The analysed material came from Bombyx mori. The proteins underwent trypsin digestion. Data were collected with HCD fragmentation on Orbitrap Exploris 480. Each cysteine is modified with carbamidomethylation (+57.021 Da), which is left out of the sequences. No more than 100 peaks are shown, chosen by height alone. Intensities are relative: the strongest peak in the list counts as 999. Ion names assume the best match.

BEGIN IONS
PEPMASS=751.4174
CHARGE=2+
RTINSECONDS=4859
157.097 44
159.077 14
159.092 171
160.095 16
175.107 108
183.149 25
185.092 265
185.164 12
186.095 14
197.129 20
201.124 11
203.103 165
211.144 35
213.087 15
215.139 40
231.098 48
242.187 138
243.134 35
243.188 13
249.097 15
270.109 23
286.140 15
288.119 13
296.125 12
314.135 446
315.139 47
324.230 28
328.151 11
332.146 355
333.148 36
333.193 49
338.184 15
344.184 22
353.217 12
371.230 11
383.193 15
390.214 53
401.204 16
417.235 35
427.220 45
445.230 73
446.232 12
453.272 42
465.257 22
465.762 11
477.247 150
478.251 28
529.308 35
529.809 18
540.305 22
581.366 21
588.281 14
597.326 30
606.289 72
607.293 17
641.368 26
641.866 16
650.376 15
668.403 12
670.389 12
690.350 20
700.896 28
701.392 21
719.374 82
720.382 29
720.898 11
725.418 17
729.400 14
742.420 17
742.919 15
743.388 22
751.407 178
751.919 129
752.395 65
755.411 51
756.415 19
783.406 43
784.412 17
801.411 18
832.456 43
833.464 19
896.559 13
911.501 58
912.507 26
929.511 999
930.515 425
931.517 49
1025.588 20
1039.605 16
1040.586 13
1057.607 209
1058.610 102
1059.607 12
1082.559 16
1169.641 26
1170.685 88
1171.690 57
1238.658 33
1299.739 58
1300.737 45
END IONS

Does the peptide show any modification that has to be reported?
No.

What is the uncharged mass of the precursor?
M = (m/z − 1.00728) × 2 = 1500.820 Da.

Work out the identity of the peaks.
m/z 333.193: y2 +WK
m/z 390.214: y3 +G
m/z 477.247: y4 +S
m/z 606.289: y5 +E
m/z 719.374: y6 +L
m/z 832.456: y7 +L
m/z 929.511: y8 +P
m/z 465.257: y8++
m/z 1057.607: y9 +K
m/z 529.308: y9++
m/z 1170.685: y10 +L
m/z 1299.739: y11 +E
m/z 650.376: y11++
m/z 700.896: y12++ +T
m/z 203.103: b2 +TT
m/z 332.146: b3 +E
m/z 445.230: b4 +L
m/z 896.559: b8
m/z 1025.588: b9 +E
m/z 1169.641: b11 +SG
m/z 588.281: y5-H2O
m/z 911.501: y8-H2O
m/z 1039.605: y9-H2O
m/z 1040.586: y9-NH3
m/z 641.368: y11-H2O++
m/z 185.092: b2-H2O
m/z 314.135: b3-H2O
m/z 427.220: b4-H2O
m/z 175.107: a2
m/z 417.235: a4
m/z 742.420: prec-H2O++
m/z 183.149: internal PL-CO
m/z 211.144: internal PL
m/z 213.087: internal TE-H2O
m/z 215.139: internal EL-CO
m/z 231.098: internal TE
m/z 242.187: internal LK
m/z 243.134: internal EL
m/z 324.230: internal PLL
m/z 344.184: internal TEL
m/z 353.217: internal ELK-H2O
m/z 371.230: internal ELK
m/z 453.272: internal PLLE
m/z 540.305: internal PLLES
m/z 597.326: internal PLLESG
m/z 159.092: immonium W
m/z 160.095: immonium W isotope
m/z 186.095: b2-H2O isotope
m/z 243.188: internal LK isotope
m/z 315.139: b3-H2O isotope
m/z 333.148: b3 isotope
m/z 446.232: b4 isotope
m/z 465.762: y8++ isotope
m/z 478.251: y4 isotope
m/z 529.809: y9++ isotope
m/z 607.293: y5 isotope
m/z 641.866: y11-H2O++ isotope
m/z 701.392: y12++ isotope
m/z 720.382: y6 isotope
m/z 742.919: prec-H2O++ isotope
m/z 833.464: y7 isotope
m/z 912.507: y8-H2O isotope
m/z 930.515: y8 isotope
m/z 931.517: y8 2nd isotope
m/z 1058.610: y9 isotope
m/z 1059.607: y9 2nd isotope
m/z 1171.690: y10 isotope
m/z 1300.737: y11 isotope

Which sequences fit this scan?
1) TTELKPLLESGWK | very high

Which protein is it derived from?
4a-hydroxytetrahydrobiopterin dehydratase (A0A8R1WIG5), residues 69 to 81.

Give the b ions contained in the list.
b2, b3, b4, b8, b9 and b11.

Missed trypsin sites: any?
None.

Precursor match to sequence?
The computed m/z is 751.4167; the error is therefore +1.0 ppm.